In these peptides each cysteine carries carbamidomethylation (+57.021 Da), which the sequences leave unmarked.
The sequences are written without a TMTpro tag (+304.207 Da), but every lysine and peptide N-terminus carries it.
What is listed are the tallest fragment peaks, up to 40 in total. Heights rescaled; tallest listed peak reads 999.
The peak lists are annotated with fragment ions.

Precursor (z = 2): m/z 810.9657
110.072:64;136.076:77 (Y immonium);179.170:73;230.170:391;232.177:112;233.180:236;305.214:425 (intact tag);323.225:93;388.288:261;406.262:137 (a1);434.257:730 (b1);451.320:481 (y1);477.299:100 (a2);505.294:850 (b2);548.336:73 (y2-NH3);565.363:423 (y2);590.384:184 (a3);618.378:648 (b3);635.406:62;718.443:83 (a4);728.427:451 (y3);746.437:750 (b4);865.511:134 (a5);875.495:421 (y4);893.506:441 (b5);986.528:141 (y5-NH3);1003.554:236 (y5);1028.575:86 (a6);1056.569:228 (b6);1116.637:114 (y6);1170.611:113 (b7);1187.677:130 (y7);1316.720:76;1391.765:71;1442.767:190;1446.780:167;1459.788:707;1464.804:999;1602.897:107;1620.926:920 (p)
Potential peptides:
- EAIQFYNK	almost certain
Modifications: only the fixed ones
Chemical formula: C63[13C]14H119N13[15N]4O20
Calculated mass: 1619.9168 Da
Explained intensity: 70%
Bonds covered: 7 of 7
From protein: Stress-induced-phosphoprotein 1 (STIP1, A0A9F2R3D1)
Location: 318-325
Taxon: Python bivittatus
Observed mass: 1619.917 Da
Order not shown by the fragments: none

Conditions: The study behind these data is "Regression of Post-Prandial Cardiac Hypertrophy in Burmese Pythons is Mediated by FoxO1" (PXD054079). The sample was obtained from Python bivittatus. Sample details: material: heart ventricle tissue; mixed: pooled feeding timepoints (TMT multiplex). The proteins had been digested by trypsin. The data come from Q Exactive HF-X. Fragments with a clear isotope pattern were recalculated as singly charged ions.